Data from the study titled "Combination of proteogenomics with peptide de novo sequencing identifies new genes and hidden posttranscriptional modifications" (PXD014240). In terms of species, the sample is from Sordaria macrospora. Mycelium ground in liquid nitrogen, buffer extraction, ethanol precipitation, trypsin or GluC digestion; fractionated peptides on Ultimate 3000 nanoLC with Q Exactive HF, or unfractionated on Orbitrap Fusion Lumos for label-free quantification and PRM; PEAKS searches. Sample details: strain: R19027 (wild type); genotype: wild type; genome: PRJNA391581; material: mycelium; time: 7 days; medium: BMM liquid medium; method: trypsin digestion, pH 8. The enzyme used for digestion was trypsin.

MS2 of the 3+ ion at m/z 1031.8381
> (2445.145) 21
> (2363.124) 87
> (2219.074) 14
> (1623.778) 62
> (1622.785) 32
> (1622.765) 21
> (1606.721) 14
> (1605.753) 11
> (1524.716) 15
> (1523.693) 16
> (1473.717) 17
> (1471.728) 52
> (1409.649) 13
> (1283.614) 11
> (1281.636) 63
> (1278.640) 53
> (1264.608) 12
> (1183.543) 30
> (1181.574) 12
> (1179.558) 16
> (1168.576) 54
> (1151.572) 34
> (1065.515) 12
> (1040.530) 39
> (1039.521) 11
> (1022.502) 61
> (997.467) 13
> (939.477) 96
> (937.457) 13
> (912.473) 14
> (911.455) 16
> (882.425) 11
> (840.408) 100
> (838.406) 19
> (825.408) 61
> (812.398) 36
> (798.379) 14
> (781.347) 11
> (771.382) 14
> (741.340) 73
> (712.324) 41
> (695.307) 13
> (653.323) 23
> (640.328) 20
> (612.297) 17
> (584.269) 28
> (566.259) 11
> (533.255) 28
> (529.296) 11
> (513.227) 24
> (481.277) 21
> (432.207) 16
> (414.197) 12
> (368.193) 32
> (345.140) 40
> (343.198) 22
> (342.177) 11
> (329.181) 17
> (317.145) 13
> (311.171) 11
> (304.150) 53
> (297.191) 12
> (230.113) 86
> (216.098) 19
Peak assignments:
- 304.150: y3 +IGD
- 432.207: y4 +Q
- 533.255: y5 +T
- 1471.728: y14
- 216.098: b3 +SAG
- 345.140: b4 +E
- 513.227: b6 +PA
- 584.269: b7 +A
- 712.324: b8 +Q
- 825.408: b9 +I
- 882.425: b10 +G
- 997.467: b11 +D
- 1409.649: b15
- 1523.693: b16 +N
- 1622.785: b17 +V
- 2363.124: b24
- 414.197: y4-H2O
- 1040.530: y20-NH3 2+
- 566.259: b7-H2O
- 695.307: b8-NH3
- 1605.753: b17-NH3
- 2445.145: b25-NH3
- 317.145: a4
- 297.191: internal PAK
- 311.171: internal NVP
- 329.181: internal AKE
- 342.177: internal VQN
- 343.198: internal TQI
- 368.193: internal PAAQ
- 481.277: internal PAAQI
- 612.297: internal PAKEGE
Best match: SAGEPAAQIGDGQVQNVPAKEGEEVVTQIGD
Confidence: confident
Other candidates: none
PTMs: none
Monoisotopic mass: 3092.4898 Da
Intensity explained: 43%
Backbone bonds with an ion: 15 of 30
Protein: DUF7907 domain-containing protein (SMACR_01984, A0A8S8ZJS3)
Peptide ends: one end was not made by the enzyme
Order taken from the database: S1-G3, P5-A6, G12-Q15, P18-E24, I29-D31